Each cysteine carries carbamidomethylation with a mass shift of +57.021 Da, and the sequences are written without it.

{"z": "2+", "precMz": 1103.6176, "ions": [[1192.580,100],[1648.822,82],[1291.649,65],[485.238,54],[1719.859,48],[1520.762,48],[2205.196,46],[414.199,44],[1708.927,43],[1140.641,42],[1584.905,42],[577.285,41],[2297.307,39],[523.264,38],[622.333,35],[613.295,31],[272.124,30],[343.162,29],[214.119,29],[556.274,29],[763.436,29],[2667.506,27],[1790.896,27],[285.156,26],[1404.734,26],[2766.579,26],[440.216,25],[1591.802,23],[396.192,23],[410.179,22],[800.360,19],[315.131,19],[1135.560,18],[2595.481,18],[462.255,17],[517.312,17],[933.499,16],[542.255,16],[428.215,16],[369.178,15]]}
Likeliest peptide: NGTHIVPVVNVAIEPLGVYSK
Probability correct: 60%
Precursor neutral mass: 2205.221 Da
Peaks accounted for: 410.18 (b4), 523.26 (b5), 622.33 (b6), 763.44 (y7), 1584.91 (y15)

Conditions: The sample analysed here came from Streptomyces rimosus subsp. rimosus. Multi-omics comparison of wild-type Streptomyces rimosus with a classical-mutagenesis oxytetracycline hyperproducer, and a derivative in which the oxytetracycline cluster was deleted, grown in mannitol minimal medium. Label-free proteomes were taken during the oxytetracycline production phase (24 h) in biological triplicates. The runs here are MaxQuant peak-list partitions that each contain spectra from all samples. Experimental condition: material: cells. The proteins had been digested by trypsin. Acquired on Q Exactive HF. Processing: isotope clusters collapsed and converted to charge 1; other peaks left as measured.